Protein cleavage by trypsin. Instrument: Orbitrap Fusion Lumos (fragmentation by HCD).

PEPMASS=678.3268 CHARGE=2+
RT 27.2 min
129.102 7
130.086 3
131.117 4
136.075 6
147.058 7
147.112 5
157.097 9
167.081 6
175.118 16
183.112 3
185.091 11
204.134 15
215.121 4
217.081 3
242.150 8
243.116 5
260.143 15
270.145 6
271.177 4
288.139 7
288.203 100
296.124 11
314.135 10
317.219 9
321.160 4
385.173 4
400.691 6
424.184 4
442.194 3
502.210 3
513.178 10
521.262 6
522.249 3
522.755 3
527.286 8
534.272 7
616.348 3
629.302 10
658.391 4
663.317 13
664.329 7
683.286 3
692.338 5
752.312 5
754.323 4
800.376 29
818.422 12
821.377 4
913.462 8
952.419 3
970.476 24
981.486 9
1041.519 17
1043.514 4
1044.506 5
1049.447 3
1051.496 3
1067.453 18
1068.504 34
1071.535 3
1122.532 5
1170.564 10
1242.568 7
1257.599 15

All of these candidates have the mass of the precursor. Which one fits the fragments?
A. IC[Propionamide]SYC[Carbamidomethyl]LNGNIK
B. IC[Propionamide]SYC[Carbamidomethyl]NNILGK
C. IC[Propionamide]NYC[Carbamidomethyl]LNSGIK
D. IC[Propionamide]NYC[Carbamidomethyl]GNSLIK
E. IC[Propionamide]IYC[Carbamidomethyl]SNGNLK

B
In terms of matched b and y ions, the counts are 7 for A, 9 for B, 6 for C, 4 for D and 4 for E.

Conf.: strong
Identified fragments: 129.102 -> y1-H2O | 130.086 -> y1-NH3 | 136.075 -> Y immonium | 147.112 -> y1 | 204.134 -> y2 | 260.143 -> a2 | 288.139 -> b2 | 317.219 -> y3 | 502.210 -> int. C[Carbamidomethyl]NNI | 658.391 -> y6 | 818.422 -> y7 | 981.486 -> y8 | 1051.496 -> y9-NH3 | 1068.504 -> y9 | 1242.568 -> y10